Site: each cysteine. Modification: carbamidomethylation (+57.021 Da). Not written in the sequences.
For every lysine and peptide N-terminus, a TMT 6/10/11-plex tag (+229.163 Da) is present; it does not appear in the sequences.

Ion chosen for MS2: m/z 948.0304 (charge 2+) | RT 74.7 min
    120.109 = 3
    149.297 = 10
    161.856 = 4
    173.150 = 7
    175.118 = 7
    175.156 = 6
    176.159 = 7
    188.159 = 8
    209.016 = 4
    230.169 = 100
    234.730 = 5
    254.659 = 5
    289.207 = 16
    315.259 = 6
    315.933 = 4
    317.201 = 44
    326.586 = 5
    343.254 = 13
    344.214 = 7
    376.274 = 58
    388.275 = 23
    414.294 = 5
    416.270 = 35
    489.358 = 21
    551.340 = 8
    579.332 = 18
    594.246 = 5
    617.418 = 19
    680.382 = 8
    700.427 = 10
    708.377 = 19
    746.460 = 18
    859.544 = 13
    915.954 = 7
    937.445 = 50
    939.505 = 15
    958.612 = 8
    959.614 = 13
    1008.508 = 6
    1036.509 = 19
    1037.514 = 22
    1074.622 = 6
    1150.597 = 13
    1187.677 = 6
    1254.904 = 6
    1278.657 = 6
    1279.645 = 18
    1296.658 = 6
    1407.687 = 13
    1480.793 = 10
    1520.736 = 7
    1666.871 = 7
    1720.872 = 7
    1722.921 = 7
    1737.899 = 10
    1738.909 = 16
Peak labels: 376.274 is y(1)+; 489.358 is y(2)+; 617.418 is y(3)+; 746.460 is y(4)+; 859.544 is y(5)+; 958.612 is y(6)+; 1187.677 is y(8)+; 317.201 is b(1)+; 416.270 is b(2)+; 579.332 is b(3)+; 708.377 is b(4)+; 937.445 is b(6)+; 1036.509 is b(7)+; 289.207 is a(1)+; 388.275 is a(2)+; 551.340 is a(3)+; 680.382 is a(4)+; 939.505 is precursor-NH3++; 230.169 is intact tag; 1037.514 is b(7)+ M+1
Matches:
  SVYENDVLEQLK: 99%
Modifications: only the fixed ones; Chemical formula: C79[13C]8H141N17[15N]2O27; Monoisotopic mass: 1894.0453 Da; Precursor mass error: +0.5 ppm; Cleavages seen: 10 of 11; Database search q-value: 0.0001; Neutral mass: 1894.046 Da; Residues the ladder does not order: N5-D6

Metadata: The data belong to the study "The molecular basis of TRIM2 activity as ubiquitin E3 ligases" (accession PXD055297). The study's record names Homo sapiens and Mus musculus. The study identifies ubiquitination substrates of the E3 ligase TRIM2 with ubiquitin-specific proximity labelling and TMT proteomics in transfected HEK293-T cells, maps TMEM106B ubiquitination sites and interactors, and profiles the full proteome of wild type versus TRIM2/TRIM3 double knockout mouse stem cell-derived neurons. The sample: method: TMT isobaric labelling, high pH reversed-phase fractionation, nanoLC-MS/MS DDA; fraction: fraction 11. Digestion protease: trypsin. MS2 fragmentation method: HCD.